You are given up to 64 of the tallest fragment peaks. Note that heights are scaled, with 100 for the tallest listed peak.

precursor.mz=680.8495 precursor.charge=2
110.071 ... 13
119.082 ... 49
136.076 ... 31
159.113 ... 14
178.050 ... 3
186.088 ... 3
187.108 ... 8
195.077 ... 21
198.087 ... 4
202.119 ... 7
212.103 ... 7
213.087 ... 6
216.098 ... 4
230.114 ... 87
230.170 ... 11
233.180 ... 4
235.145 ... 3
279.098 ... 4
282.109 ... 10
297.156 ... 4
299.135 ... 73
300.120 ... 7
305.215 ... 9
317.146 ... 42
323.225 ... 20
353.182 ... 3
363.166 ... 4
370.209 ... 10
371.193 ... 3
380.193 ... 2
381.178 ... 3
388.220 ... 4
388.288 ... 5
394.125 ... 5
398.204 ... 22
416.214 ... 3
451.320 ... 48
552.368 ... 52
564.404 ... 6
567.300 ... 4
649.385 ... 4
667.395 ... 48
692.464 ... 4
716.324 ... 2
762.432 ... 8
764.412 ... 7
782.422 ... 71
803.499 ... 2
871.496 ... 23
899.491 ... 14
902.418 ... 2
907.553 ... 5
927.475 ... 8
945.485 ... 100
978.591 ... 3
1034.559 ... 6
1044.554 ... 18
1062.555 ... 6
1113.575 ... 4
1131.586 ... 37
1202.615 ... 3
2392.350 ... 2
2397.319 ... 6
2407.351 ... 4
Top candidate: TQSVYDDTK(+304.21)
Posterior probability: 99%
Runners-up: nothing close
Calculated mass: 1359.6843 Da; Mass error: +0.1 ppm; Neutral mass: 1359.684 Da
Peak assignments: 136.076: imm Y; 159.113: int(SV-28); 187.108: int(SV); 198.087: int(QS-18); 202.119: a2; 212.103: b2-18; 213.087: b2-17; 216.098: int(QS); 230.114: b2; 279.098: int(YD); 299.135: b3-18; 300.120: b3-17; 305.215: tag ion; 317.146: b3; 388.220: a4; 394.125: int(YDD); 398.204: b4-18; 416.214: b4; 451.320: y1; 552.368: y2; 649.385: y3-18; 667.395: y3; 764.412: y4-18; 782.422: y4; 927.475: y5-18; 945.485: y5; 1044.554: y6; 1113.575: y7-18; 1131.586: y7

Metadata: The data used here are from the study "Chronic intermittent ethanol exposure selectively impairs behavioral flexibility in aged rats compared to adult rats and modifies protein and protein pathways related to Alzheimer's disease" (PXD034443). The sample material stems from Rattus norvegicus. Experimental condition: material: hippocampus; time: young adult (8 weeks old at start); tmt mix: ethanol gavage and water gavage rats; fraction: 5. The digesting enzyme was trypsin. Spectra from Q Exactive HF.